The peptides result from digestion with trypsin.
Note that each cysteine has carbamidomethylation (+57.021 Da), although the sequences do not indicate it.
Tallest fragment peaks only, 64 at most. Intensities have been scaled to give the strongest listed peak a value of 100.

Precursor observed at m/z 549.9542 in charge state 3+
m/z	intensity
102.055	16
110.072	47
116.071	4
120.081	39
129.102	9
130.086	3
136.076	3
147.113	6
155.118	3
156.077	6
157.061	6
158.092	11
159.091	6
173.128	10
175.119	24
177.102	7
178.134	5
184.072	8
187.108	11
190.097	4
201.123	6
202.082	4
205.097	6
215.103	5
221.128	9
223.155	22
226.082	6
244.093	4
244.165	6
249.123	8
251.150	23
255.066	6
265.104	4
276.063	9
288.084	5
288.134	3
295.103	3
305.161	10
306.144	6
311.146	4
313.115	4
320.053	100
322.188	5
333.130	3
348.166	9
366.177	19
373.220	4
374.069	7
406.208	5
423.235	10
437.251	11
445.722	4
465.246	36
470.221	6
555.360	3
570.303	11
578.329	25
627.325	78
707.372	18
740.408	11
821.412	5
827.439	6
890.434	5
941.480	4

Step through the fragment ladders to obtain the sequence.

The precursor has m/z 549.9542 and charge 3+, which gives a neutral mass of 1646.841 Da.

y ions: C-terminus first, starting mass water plus a proton (19.018):
y1 175.119: +156.101 = R
y2 322.188: +147.069 = F
y3 423.235: +101.047 = T
y4 570.303: +147.068 = F
y5 627.325: +57.022 = G
y6 740.408: +113.083 = L/I
y7 827.439: +87.031 = S
y8 941.480: +114.041 = N
How far from the last y ion to MH+? 706.37 = a gap (residues unknown)

b series, N-terminal end first, starting from the mass of a proton (1.007):
b2 251.150: +250.143 = a gap that may be H + L/I (this step gives no order)
b3 366.177: +115.027 = D
b4 465.246: +99.069 = V
b5 578.329: +113.083 = L/I
b6 707.372: +129.043 = E
b7 821.412: +114.040 = N

Sequence with mass gaps: <gap 250.143>DVLENSLGFTFR. Leu and Ile weigh the same, so both are written L.

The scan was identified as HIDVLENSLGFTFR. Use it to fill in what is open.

HI weighs 250.143, for the gap of 250.143.
Total: 1646.842 Da calculated, 1646.841 Da from the precursor.

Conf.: high, 99%
Assigned peaks: y1 175.119, y2 322.188, y3 423.235, y4 570.303, y5 627.325, y6 740.408, y7 827.439, y8 941.480, b2 251.150, b3 366.177, b4 465.246, b5 578.329, b6 707.372, b7 821.412, y1-NH3 158.092, y2-NH3 305.161, y3-NH3 406.208, b3-H2O 348.166, b8-H2O 890.434, b8-H2O++ 445.722, a2 223.155, a4 437.251, int SL-CO 173.128, int GF-CO 177.102, int NS-H2O 184.072, int DV-CO 187.108, int SL 201.123, int NS 202.082, int GF 205.097, int DV 215.103, int FT-CO 221.128, int EN-H2O 226.082, int EN 244.093, int FT 249.123, int GFT-H2O 288.134, int GFT 306.144, immonium E 102.055, immonium H 110.072, immonium F 120.081